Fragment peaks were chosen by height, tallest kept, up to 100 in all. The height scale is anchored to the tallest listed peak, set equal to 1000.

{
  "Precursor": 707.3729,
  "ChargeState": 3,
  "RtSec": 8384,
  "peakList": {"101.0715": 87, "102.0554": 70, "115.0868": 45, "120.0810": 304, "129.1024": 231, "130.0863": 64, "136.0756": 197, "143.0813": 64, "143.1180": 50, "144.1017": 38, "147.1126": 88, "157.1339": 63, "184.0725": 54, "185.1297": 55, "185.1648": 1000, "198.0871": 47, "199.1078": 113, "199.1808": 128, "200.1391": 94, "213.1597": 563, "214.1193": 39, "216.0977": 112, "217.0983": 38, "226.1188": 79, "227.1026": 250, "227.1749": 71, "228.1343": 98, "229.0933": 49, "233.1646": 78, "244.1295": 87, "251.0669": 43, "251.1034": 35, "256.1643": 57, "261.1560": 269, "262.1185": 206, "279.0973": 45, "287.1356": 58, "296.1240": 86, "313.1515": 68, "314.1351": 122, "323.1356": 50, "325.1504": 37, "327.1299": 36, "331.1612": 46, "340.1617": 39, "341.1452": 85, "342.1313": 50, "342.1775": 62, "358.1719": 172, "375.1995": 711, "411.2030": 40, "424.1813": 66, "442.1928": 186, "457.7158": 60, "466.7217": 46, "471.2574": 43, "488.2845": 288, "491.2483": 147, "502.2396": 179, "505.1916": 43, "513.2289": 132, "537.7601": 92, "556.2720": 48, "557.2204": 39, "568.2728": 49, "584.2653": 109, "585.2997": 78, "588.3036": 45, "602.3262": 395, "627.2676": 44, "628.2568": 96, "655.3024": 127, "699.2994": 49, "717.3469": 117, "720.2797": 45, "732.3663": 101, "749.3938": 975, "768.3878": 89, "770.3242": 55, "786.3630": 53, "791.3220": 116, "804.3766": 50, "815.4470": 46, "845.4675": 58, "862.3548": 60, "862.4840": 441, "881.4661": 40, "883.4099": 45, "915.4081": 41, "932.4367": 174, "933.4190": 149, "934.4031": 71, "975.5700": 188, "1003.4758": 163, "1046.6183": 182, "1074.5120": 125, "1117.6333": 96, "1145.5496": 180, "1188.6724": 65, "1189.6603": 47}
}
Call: LVYDPESQAAALIFNINNK, 99%
Modifications: none | Chemical formula: C96H150N24O30 | Monoisotopic mass: 2119.0950 Da | Bonds covered: 16 of 18 | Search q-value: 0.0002 | Order not shown by the fragments: L1-V2, Y3-D4
Assignments: 147.1126 is y(1), 261.1560 is y(2), 375.1995 is y(3), 488.2845 is y(4), 602.3262 is y(5), 749.3938 is y(6), 862.4840 is y(7), 975.5700 is y(8), 1117.6333 is y(10), 1188.6724 is y(11), 213.1597 is b(2), 491.2483 is b(4), 588.3036 is b(5), 717.3469 is b(6), 804.3766 is b(7), 932.4367 is b(8), 1003.4758 is b(9), 1074.5120 is b(10), 1145.5496 is b(11), 129.1024 is y(1)-H2O, 130.0863 is y(1)-NH3, 244.1295 is y(2)-NH3, 358.1719 is y(3)-NH3, 471.2574 is y(4)-NH3, 585.2997 is y(5)-NH3, 732.3663 is y(6)-NH3, 786.3630 is b(7)-H2O, 915.4081 is b(8)-NH3, 185.1648 is a(2), 115.0868 is internal-AA-CO, 143.0813 is internal-AA, 157.1339 is internal-AL-CO, 185.1297 is internal-AL, 198.0871 is internal-SQ-H2O, 199.1078 is internal-PE-CO, 199.1808 is internal-LI-CO, 200.1391 is internal-NI-CO, 214.1193 is internal-AAA, 216.0977 is internal-SQ, 227.1026 is internal-PE, 227.1749 is internal-LI, 228.1343 is internal-NI, 229.0933 is internal-NN, 251.1034 is internal-YD-CO, 256.1643 is internal-AAL, 262.1185 is internal-FN, 279.0973 is internal-YD, 287.1356 is internal-SQA, 296.1240 is internal-PES-H2O, 314.1351 is internal-PES, 342.1313 is internal-DPE, 342.1775 is internal-NIN, 442.1928 is internal-PESQ, 505.1916 is internal-YDPE, 513.2289 is internal-PESQA, 584.2653 is internal-PESQAA, 101.0715 is imm(Q), 102.0554 is imm(E), 120.0810 is imm(F), 136.0756 is imm(Y), 217.0983 is internal-SQ 13C

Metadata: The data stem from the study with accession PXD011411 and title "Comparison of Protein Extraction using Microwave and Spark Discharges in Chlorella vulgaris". This sample is of Chlorella vulgaris origin. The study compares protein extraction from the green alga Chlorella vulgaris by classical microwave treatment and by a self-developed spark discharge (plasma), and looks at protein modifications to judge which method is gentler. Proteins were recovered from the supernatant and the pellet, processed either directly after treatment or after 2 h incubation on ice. The sample: material: whole cells; treatment: spark discharge; extract: pellet; time: directly processed. For digestion, trypsin was used. Acquisition details: instrument Q Exactive, fragmentation HCD.